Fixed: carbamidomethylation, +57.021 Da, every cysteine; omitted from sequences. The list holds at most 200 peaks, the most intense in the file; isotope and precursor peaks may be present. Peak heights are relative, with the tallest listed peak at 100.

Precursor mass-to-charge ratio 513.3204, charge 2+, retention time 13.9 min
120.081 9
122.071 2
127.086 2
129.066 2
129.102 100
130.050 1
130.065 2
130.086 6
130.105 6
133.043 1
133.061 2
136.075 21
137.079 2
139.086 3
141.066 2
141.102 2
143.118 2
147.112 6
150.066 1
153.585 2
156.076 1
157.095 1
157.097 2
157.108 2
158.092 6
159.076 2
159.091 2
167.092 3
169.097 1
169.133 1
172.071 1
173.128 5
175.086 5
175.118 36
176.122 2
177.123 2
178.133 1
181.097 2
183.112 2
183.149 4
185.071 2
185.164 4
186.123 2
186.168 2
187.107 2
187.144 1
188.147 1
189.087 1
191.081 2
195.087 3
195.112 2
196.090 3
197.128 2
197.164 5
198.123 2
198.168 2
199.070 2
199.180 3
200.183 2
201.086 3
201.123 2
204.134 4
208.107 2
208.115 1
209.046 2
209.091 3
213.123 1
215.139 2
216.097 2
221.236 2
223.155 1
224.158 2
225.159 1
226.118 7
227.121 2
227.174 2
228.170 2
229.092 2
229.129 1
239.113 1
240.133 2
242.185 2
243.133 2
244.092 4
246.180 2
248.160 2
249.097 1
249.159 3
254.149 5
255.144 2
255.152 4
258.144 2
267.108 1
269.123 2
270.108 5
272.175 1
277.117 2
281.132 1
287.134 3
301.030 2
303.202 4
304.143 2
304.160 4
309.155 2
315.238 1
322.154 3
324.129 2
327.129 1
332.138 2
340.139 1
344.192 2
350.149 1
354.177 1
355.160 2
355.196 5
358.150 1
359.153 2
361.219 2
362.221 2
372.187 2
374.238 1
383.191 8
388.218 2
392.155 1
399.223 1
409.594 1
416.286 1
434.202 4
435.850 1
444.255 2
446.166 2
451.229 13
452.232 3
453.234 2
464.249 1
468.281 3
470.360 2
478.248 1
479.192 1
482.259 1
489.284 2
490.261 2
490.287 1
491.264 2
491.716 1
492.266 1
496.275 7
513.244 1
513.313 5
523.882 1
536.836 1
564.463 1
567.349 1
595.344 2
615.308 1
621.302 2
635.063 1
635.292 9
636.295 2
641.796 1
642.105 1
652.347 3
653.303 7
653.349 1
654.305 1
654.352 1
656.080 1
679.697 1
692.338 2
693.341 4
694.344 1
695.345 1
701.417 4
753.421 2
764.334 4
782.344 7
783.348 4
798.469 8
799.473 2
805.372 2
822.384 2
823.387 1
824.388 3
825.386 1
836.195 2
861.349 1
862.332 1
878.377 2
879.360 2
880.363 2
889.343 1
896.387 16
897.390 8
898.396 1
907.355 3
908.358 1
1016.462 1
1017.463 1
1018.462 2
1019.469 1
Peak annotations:
147.112,y1 +K
204.134,y2 +G
303.202,y3 +V
416.286,y4 +L
701.417,y7 +GDI
798.469,y8 +P
228.170,b2 +VK
129.102,y1-H2O
130.086,y1-NH3
186.123,y2-H2O
187.107,y2-NH3
240.133,b5-H2O++
799.473,y8 13C
Hits:
1) VKPGDILVGK | 0.90
Modified residues: none
Chemical formula: C47H84N12O13
Share of listed intensity explained: 22%
Bond coverage: 6 of 9
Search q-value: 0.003
Measured neutral mass: 1024.626 Da
Order not shown by the fragments: V1-K2, G4-I6

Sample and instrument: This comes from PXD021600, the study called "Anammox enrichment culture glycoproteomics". The study covers Candidatus Kuenenia stuttgartensis and Candidatus Brocadia sapporoensis. Bead-beating lysis, TCA precipitation, reduction/alkylation, trypsin digestion, HLB desalting, optional ZIC glycopeptide enrichment or in-gel digestion; nanoLC C18 on Q Exactive Plus, DDA top10 (MS2 17K or 140K resolution). Sample conditions: material: enrichment culture biomass. Proteolysis: trypsin. Ions fragmented via HCD.